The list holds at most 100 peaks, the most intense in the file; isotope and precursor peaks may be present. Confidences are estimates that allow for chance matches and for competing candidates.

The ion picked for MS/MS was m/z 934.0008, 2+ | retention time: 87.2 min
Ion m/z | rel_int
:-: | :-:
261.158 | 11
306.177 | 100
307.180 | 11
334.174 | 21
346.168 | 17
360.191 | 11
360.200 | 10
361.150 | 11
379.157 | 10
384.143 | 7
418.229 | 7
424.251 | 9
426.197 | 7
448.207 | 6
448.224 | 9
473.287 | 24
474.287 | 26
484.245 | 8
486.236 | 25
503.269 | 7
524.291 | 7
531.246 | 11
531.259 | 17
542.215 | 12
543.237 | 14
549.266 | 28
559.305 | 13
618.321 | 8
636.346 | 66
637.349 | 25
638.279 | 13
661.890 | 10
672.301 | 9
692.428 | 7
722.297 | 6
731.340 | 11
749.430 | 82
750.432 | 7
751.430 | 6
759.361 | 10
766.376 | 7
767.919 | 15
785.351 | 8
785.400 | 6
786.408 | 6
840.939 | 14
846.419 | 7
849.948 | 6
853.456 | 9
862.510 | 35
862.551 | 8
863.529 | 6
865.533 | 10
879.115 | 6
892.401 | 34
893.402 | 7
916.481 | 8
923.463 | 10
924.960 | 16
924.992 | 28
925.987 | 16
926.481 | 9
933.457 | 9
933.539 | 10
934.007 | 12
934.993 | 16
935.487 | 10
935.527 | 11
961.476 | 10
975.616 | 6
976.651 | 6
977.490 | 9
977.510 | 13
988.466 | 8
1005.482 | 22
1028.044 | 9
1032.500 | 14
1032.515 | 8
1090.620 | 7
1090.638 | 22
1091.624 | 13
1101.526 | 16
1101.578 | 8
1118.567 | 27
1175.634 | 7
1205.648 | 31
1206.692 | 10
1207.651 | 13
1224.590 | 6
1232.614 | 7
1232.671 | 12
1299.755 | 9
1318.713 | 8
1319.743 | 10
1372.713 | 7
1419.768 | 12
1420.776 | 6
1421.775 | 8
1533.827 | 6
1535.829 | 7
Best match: [+57.0215]-LYNTLDDLLLYINAR
Assignment confidence: 60%
Measured neutral mass: 1865.987 Da
Matched peaks: 306.18: a2, 307.18: a2+i, 334.17: b2, 360.20: y3, 361.15: internal YNT-H2O, 379.16: internal YNT, 448.22: b3, 473.29: y4, 531.26: b4-H2O, 549.27: b4, 636.35: y5, 637.35: y5+i, 749.43: y6, 750.43: y6+i, 751.43: y6+2i, 759.36: b6-H2O, 862.51: y7, 892.40: b7, 893.40: b7+i, 924.99: precursor-H2O^2, 977.49: a8, 988.47: b8-NH3, 1005.48: b8, 1090.62: y9, 1101.53: b9-NH3, 1118.57: b9, 1205.65: y10, 1318.71: y11, 1419.77: y12, 1420.78: y12+i, 1421.78: y12+2i, 1533.83: y13

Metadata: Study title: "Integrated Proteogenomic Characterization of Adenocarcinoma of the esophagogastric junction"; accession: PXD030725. The sample was obtained from Homo sapiens. Recorded for this sample: material: esophagogastric junction tissue. For digestion, trypsin was used. Instrument for these spectra: autoflex.